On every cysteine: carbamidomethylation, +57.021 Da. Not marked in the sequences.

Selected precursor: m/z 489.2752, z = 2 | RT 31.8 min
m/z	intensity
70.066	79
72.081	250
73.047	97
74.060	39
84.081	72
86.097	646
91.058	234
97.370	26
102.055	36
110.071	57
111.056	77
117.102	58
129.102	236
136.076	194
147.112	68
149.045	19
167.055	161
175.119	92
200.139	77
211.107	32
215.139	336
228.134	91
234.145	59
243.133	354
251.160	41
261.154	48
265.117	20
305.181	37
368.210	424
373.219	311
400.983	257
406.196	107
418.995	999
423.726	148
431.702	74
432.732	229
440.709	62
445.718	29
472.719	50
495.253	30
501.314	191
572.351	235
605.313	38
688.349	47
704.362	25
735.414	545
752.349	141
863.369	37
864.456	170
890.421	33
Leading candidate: IEYAKPTR - secure, 99%
Elemental formula: C44H72N12O13
Calculated monoisotopic mass: 976.5342 Da
Intensity explained: 56%
Species: Homo sapiens
Observed mass: 976.536 Da
Order taken from the database: P6-T7
Assignments:
175.119: y(1) +R
373.219: y(3) +PT
501.314: y(4) +K
251.160: y(4)++
572.351: y(5) +A
735.414: y(6) +Y
368.210: y(6)++
864.456: y(7) +E
432.732: y(7)++
243.133: b(2) +IE
406.196: b(3) +Y
423.726: y(7)-H2O++
215.139: a(2)
200.139: int(AK)
70.066: immonium P
74.060: immonium T
84.081: immonium K-NH3
86.097: immonium L/I
102.055: immonium E
136.076: immonium Y

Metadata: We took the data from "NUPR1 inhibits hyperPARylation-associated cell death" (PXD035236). Sample from Homo sapiens. Peptides were produced with trypsin as the protease. The fragmentation method was HCD, and the measurements were made on Q Exactive Plus.